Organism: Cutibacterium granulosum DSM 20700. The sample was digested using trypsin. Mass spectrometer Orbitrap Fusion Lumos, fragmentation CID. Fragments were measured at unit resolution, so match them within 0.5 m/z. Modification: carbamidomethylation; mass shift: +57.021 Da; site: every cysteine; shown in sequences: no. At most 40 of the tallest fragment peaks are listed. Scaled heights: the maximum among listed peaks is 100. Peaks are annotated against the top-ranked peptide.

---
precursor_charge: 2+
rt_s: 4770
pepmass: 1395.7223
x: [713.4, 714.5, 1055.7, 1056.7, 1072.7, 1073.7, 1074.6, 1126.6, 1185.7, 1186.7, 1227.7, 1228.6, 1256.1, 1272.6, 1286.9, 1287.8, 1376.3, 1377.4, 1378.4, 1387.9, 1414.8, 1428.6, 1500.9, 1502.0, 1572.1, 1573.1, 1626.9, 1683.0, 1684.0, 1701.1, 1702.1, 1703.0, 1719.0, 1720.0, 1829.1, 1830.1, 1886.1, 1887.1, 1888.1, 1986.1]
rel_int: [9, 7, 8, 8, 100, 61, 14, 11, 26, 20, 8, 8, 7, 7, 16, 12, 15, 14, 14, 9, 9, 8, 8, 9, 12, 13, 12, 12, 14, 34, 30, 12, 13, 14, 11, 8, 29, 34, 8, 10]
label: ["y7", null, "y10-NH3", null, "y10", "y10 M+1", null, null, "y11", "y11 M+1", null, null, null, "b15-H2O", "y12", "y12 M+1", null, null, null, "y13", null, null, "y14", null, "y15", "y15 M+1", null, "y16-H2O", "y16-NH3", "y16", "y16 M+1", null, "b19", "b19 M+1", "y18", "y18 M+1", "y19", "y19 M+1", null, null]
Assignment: GTISTFGAAVGGAEAITTLPFDDAIGLPK (confidence 90%)
Mods: none
Theoretical neutral mass: 2789.4487 Da
Error: -6.7 ppm
Explained intensity: 74%
Bond coverage: 10 of 28
Neutral mass: 2789.430 Da